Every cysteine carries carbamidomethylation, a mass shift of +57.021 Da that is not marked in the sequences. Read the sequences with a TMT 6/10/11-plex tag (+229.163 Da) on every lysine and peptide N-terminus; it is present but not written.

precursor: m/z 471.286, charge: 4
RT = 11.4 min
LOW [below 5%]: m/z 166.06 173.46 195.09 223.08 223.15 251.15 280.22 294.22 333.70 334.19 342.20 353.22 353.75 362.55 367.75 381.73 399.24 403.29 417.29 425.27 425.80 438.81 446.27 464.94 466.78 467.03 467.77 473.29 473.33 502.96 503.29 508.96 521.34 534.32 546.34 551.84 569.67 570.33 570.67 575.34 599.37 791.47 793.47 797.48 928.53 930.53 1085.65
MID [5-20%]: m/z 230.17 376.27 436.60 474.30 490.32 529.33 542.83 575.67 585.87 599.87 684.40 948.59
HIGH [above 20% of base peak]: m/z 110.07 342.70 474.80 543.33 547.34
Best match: KFVDHLHGNK (0.99)
Molecular formula: C78[13C]12H143N20[15N]3O20 | Backbone bonds with an ion: 9 of 9 | Residues the ladder does not order: none
Peak annotations: 376.27 -> y1; 490.32 -> y2; 547.34 -> y3; 684.40 -> y4; 342.70 -> y4^2; 797.48 -> y5; 399.24 -> y5^2; 467.77 -> y6^2; 294.22 -> b1^2; 367.75 -> b2^2; 417.29 -> b3^2; 948.59 -> b4; 474.80 -> b4^2; 1085.65 -> b5; 543.33 -> b5^2; 362.55 -> b5^3; 599.87 -> b6^2; 464.94 -> b8^3; 502.96 -> b9^3; 473.29 -> y2-NH3; 529.33 -> y3-H2O; 334.19 -> y4-NH3^2; 534.32 -> b5-H2O^2; 466.78 -> precursor-H2O^4; 467.03 -> precursor-NH3^4; 195.09 -> internal HG; 223.15 -> internal HL-CO; 251.15 -> internal HL; 110.07 -> imm. H; 230.17 -> intact tag

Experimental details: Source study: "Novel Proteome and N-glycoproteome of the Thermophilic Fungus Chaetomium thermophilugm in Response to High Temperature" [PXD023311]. Taxon: Thermochaetoides thermophila. Recorded for this sample: strain: CGMCC 3.17990; material: mycelium; medium: CCM medium; time: 3 days growth; temperature: 30, 50 and 55 °C mixed in one TMT set; fraction: 3. The peptides come from proteins digested with trypsin. Which instrument and fragmentation? Q Exactive Plus and HCD.